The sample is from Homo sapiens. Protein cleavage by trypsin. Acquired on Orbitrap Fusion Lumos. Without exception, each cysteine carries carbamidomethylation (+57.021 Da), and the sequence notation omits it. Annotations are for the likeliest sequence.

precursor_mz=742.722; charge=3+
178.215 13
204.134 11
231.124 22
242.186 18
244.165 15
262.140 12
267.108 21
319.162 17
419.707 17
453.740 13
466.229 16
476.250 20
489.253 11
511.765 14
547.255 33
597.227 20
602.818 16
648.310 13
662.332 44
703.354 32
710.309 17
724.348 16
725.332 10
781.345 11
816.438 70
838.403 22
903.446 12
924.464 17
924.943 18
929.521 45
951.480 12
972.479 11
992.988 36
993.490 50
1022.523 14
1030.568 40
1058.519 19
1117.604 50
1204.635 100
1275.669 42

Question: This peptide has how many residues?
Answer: 20 amino acid residues.

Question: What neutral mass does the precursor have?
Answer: The neutral mass is 2225.144 Da, from (m/z − 1.00728) × 3.

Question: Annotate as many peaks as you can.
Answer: 262.140 y2 +DK, 547.255 y5 +PGM, 703.354 y6 +R, 816.438 y7 +I, 929.521 y8 +I, 1030.568 y9 +T, 1117.604 y10 +S, 1204.635 y11 +S, 602.818 y11++, 1275.669 y12 +A, 924.464 y17++, 992.988 y18++ +H, 662.332 y18+++, 242.186 b2 +LK, 838.403 b7, 419.707 b7++, 951.480 b8 +L, 476.250 b8++, 1022.523 b9 +A, 511.765 b9++, 267.108 internal HE, 993.490 y18++ isotope

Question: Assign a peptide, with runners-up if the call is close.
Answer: LKHEDTNLASSTIIRPGMDK, 0.99